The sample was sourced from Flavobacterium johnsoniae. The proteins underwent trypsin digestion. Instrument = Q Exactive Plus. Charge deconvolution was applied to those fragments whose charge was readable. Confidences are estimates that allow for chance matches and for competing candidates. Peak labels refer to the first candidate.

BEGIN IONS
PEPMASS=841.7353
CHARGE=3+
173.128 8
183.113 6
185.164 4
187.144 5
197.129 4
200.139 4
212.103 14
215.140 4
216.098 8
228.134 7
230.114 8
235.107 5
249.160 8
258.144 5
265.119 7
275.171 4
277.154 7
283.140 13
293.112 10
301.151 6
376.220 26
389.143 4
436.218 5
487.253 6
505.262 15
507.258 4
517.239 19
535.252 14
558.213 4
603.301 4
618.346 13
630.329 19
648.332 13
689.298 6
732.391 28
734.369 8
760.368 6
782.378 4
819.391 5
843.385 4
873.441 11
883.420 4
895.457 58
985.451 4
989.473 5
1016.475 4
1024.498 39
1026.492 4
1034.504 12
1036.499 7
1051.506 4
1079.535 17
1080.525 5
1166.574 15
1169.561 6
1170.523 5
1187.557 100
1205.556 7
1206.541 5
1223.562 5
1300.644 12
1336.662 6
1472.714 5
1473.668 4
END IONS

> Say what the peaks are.
275.171 y2
376.220 y3
505.262 y4
618.346 y5
732.391 y6
895.457 y7
1024.498 y8
1187.557 y9
1300.644 y10
230.114 b3
301.151 b4
535.252 b6
648.332 b7
1051.506 b11
1223.562 b12
258.144 y2-17
487.253 y4-18
1170.523 y9-17
212.103 b3-18
283.140 b4-18
517.239 b6-18
630.329 b7-18
1205.556 b12-18
507.258 a6
200.139 int. NL-28
216.098 int. TN
228.134 int. NL
235.107 int. AY
249.160 int. IY-28
265.119 int. YE-28
277.154 int. IY
293.112 int. YE
1206.541 b12-18 isotope

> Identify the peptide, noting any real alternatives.
AGTAYAISTNTD[Carbamidomethyl]IYEYNLETQK - highly likely, 90%

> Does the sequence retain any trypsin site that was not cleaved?
Missed cleavages: none.

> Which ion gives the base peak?
What appears at m/z 1187.557 is y9, namely the last 9 residues (YEYNLETQK), charge 1+.

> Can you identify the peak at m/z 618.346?
m/z 618.346 represents y5, namely the last 5 residues (LETQK), charge 1+.